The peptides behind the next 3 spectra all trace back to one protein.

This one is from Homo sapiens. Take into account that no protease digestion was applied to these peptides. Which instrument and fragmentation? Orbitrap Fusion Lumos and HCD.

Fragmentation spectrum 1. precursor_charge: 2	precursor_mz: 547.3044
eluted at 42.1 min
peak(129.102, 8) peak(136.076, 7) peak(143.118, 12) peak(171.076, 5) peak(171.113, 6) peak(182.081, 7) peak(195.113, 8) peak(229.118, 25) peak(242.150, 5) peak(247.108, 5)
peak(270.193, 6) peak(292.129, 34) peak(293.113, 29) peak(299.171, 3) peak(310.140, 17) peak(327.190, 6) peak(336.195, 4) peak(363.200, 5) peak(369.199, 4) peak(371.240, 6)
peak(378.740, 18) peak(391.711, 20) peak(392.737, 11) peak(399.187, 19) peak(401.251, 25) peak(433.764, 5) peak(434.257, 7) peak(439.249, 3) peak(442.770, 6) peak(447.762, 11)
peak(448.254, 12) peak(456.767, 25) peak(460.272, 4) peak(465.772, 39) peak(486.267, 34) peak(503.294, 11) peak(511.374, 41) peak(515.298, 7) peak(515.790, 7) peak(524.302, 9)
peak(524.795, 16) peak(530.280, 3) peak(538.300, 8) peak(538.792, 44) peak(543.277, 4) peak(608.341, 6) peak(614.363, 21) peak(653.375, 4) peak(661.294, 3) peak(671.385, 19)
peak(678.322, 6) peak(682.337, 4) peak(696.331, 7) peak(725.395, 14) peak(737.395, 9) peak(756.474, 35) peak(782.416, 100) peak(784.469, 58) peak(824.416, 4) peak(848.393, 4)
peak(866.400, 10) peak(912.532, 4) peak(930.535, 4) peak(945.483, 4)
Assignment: RITDKGLQY, 99%
Fragment annotation: 784.469 b7; 538.792 precursor-NH3^2+; 756.474 a7; 292.129 y2-H2O; 486.267 b4; 293.113 y2-NH3; 456.767 b8^2+; 614.363 b5; 671.385 b6; 310.140 y2; 448.254 b8-NH3^2+; 447.762 b8-H2O^2+; 392.737 b7^2+; 538.300 precursor-H2O^2+; 136.076 immonium Y; 182.081 y1; 608.341 y5; 371.240 b3; 270.193 b2; 327.190 b6-H2O^2+; 912.532 b8; 653.375 b6-H2O; 824.416 y7; 336.195 b6^2+; 299.171 b5-NH3^2+

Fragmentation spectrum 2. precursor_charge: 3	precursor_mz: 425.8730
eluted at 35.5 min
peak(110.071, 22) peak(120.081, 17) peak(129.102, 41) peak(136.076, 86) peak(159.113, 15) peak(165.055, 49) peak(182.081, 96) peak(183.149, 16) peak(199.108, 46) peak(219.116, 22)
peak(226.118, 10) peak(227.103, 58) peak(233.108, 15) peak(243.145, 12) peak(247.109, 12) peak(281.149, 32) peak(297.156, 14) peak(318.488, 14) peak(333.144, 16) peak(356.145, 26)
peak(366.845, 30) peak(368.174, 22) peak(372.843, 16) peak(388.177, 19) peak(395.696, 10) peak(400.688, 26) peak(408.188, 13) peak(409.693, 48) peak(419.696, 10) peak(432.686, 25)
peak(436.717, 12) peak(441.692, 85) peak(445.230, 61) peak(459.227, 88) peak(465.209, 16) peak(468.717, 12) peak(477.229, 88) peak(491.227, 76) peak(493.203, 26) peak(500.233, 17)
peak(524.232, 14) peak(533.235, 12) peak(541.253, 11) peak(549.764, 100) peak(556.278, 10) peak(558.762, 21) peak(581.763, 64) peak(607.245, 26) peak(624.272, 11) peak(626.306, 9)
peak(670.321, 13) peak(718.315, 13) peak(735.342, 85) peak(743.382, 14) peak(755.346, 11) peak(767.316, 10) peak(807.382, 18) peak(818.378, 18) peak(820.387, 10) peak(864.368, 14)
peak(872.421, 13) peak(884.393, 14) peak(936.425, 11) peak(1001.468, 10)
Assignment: LPEEHNKM[Oxidation]VY, 99%
Fragment annotation: 549.764 y9-CH4SO^2+; 182.081 y1; 136.076 immonium Y; 735.342 internal PEEHNK; 581.763 y9^2+; 281.149 y2; 493.203 internal PEEH; 607.245 internal PEEHN; 356.145 internal PEE; 110.071 immonium H; 388.177 y9^3+; 807.382 y6; 183.149 a2; 743.382 y6-CH4SO; 524.232 y8-H2O^2+; 872.421 y7-CH4SO; 670.321 y5; 533.235 y8^2+; 468.717 y7^2+; 436.717 y7-CH4SO^2+; 936.425 y7; 556.278 y4; 1001.468 y8-CH4SO

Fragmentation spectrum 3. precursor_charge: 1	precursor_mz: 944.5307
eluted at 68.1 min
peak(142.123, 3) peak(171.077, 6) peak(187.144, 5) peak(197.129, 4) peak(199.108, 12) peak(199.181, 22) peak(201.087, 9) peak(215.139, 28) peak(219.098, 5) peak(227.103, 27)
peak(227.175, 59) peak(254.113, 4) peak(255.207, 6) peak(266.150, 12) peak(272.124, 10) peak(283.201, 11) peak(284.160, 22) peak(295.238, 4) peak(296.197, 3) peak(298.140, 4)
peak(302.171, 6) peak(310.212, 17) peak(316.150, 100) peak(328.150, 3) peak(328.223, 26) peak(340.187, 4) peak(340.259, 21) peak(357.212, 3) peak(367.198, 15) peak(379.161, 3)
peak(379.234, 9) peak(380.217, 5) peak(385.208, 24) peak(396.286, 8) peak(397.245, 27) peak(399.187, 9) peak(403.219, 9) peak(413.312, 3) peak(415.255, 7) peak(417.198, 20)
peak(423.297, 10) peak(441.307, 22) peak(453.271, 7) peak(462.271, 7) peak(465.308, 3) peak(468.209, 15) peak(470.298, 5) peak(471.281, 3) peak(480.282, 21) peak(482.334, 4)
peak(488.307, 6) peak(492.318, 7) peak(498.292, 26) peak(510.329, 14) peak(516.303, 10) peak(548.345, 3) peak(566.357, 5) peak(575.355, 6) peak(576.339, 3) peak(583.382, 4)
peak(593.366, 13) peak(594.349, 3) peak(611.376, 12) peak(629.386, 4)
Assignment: LLLTSTPEA, 99%
Fragment annotation: 316.150 y3; 227.175 b2; 328.223 internal LLT; 284.160 internal LTS-H2O; 199.181 a2; 441.307 b4; 340.259 b3; 417.198 y4; 310.212 internal LLT-H2O; 510.329 b5-H2O; 611.376 b6-H2O; 423.297 b4-H2O; 399.187 y4-H2O; 201.087 y2-H2O; 403.219 internal LTST; 415.255 internal LLTS; 302.171 internal LTS; 219.098 y2; 298.140 y3-H2O; 629.386 b6; 413.312 a4; 328.150 internal TPE

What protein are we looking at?
Lipopolysaccharide-binding protein (LBP, P18428).

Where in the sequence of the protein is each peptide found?
LLLTSTPEA (15-23), RITDKGLQY (33-41), LPEEHNKMVY (269-278).

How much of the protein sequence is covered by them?
Out of 481 residues, 28; that is 6%.